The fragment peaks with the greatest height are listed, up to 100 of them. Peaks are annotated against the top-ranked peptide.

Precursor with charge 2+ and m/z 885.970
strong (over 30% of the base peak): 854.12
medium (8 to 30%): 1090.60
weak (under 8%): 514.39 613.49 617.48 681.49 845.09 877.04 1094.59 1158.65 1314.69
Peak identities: 681.49 [y4], 1158.65 [y9], 1314.69 [y11], 514.39 [b4], 613.49 [b5], 1090.60 [b10]
Rank 1: [+229.1629]-GGLGVSSSTDGTM[+15.9949]K[+229.1629]
Match confidence: highly likely, 90%
Theoretical neutral mass: 1769.9235 Da; Intensity explained: 19%; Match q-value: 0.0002; Protein: Proteasomal ATPase-associated factor 1 (PAAF1, Q9BRP4); Organism: Homo sapiens; Precursor neutral mass: 1769.925 Da

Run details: The sample comes from Homo sapiens. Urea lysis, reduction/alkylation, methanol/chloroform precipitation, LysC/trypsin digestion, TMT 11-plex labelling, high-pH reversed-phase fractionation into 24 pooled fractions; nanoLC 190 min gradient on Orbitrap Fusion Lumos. The protease here was trypsin. MS2 spectra: CID, acquired on Orbitrap Fusion Lumos. MS2 resolution: low (0.5 m/z tolerance).